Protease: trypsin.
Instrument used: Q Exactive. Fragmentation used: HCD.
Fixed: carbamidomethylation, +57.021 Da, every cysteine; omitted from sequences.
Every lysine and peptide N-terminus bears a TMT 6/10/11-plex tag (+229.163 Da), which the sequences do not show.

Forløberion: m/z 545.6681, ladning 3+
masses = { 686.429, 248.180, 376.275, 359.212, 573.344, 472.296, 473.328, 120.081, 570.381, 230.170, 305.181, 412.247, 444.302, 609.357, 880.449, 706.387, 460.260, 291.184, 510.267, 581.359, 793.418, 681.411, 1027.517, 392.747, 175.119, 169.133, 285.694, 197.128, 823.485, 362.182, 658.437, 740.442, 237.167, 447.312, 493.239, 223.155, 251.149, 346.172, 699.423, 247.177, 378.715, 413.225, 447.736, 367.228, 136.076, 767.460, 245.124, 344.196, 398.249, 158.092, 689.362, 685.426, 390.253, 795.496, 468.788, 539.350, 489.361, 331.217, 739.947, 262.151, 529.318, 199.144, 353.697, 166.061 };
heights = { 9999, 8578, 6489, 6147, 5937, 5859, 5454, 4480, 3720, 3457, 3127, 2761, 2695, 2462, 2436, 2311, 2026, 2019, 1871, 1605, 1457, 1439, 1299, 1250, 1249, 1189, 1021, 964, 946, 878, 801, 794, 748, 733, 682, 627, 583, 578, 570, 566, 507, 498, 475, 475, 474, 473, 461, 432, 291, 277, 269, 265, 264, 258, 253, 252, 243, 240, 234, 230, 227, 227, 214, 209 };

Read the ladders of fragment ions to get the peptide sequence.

For precursor m/z 545.6681 and charge 3+: neutral mass 1633.982 Da.

y ladder, starting at 19.018 for water plus a proton, read from the C-terminus:
y1 376.275: +357.257 = K(+229.16)
y2 473.328: +97.053 = P
y3 570.381: +97.053 = P
y4 699.423: +129.042 = E
Intact peptide (MH+) less the final y ion: 935.57 = unidentified residues

Stepping through the b ions from the N-terminus, beginning from a proton (1.007):
b1 359.212: +358.205 = E with the terminal +229.16
b2 460.260: +101.048 = T
b3 573.344: +113.084 = L/I
b4 686.429: +113.085 = L/I
b5 823.485: +137.056 = H

The complement of y 699.423 lies 113.09 from b 823.485: L/I

The matched peptide is ETLLHLEPPK, calculated mass 1633.981 Da. Note that the steps do not separate L from I.

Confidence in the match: 99%
Matched peaks:
| m/z | ion |
|---|---|
| 376.28 | y1 |
| 473.33 | y2 |
| 237.17 | y2^2 |
| 570.38 | y3 |
| 285.69 | y3^2 |
| 699.42 | y4 |
| 359.21 | b1 |
| 460.26 | b2 |
| 573.34 | b3 |
| 686.43 | b4 |
| 823.49 | b5 |
| 412.25 | b5^2 |
| 468.79 | b6^2 |
| 681.41 | y4-H2O |
| 331.22 | a1 |
| 658.44 | a4 |
| 795.50 | a5 |
| 223.16 | internal LH-CO |
| 251.15 | internal LH |
| 230.17 | cleaved tag |